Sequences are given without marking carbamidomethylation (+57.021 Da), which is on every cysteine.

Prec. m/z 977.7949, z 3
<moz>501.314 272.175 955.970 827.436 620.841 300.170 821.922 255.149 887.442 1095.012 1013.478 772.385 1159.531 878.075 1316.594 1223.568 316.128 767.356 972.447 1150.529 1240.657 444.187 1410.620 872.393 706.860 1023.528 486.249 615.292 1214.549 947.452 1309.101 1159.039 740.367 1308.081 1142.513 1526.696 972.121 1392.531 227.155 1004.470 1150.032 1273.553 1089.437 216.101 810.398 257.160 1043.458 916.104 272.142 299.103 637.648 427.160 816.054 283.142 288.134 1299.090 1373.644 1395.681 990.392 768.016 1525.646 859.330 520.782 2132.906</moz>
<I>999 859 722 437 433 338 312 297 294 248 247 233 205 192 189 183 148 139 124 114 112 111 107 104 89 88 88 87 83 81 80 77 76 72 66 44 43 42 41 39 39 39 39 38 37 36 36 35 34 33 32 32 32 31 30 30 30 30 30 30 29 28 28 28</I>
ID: WIWEQYDHMVMGDTVGRPGGDAGVVR
Assignment confidence: 99%
Mods: none
Chemical formula: C129H191N37O38S2
Precursor mass error: +1.2 ppm
Explained intensity: 79%
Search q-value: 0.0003
Measured neutral mass: 2930.363 Da
Assigned peaks: 501.314 is y5, 827.436 is y9, 520.782 is y11^2 +GR, 620.841 is y13^2 +TV, 706.860 is y15^2 +GD, 772.385 is y16^2 +M, 821.922 is y17^2 +V, 887.442 is y18^2 +M, 955.970 is y19^2 +H, 1013.478 is y20^2 +D, 1095.012 is y21^2 +Y, 1159.039 is y22^2 +Q, 1223.568 is y23^2 +E, 1316.594 is y24^2 +W, 878.075 is y24^3, 300.170 is b2 +WI, 486.249 is b3 +W, 615.292 is b4 +E, 257.160 is y2-NH3, 1023.528 is y11-NH3, 947.452 is y19-NH3^2, 1004.470 is y20-H2O^2, 1150.032 is y22-H2O^2, 1150.529 is y22-NH3^2, 1214.549 is y23-H2O^2, 1308.081 is y24-NH3^2, 272.175 is a2, 972.121 is precursor-NH3^3, 288.134 is int WE-CO, 316.128 is int WE, 444.187 is int WEQ, 1159.531 is y22^2 iso1

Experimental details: The specimen is from Hyphomicrobium sp. MC8b. Cell pellets lysed in LDS buffer with bead beating; short SDS-PAGE, single gel band in-gel trypsin digestion; nanoLC C18 90-min gradient on Q Exactive HF, Top20 data-dependent HCD, label-free quantification. Sample conditions: strain: MC8b; material: cells; medium: mineral minimal medium; time: exponential phase; genome: PRJEB40967. The sample was digested using trypsin. The instrument was Q Exactive HF.